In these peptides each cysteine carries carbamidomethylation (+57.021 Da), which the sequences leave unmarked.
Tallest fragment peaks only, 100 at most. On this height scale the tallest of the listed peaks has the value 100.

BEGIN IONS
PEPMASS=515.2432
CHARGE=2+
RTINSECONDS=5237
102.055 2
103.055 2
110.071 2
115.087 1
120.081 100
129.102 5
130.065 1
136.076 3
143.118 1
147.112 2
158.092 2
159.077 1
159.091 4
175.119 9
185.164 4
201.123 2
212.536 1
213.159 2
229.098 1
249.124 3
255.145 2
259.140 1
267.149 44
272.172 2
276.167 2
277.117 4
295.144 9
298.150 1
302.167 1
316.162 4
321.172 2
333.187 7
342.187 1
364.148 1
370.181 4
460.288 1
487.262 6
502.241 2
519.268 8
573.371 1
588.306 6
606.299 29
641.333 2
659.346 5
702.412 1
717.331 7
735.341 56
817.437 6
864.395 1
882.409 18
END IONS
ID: FFESWGTR, 99%
Modified residues: none
Share of listed intensity explained: 82%
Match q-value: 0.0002
Protein's organism: Mus musculus
Measured neutral mass: 1028.472 Da
Peaks accounted for: 102.055 imm E | 120.081 imm F | 158.092 y1-NH3 | 159.077 int. GT | 159.091 imm W | 175.119 y1 | 249.124 int. FE-CO | 259.140 y2-NH3 | 267.149 a2 | 276.167 y2 | 277.117 int. FE | 295.144 b2 | 316.162 y3-NH3 | 333.187 y3 | 364.148 int. FES | 502.241 y4-NH3 | 519.268 y4 | 606.299 y5 | 717.331 y6-H2O | 735.341 y6 | 864.395 y7-H2O | 882.409 y7

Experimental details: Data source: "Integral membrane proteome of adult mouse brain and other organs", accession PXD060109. The origin of the sample is Mus musculus. The sample: genotype: wild type; material: intestine; extract: integral membrane fraction (carbonate-extracted); time: adult. Peptides were produced with trypsin as the protease.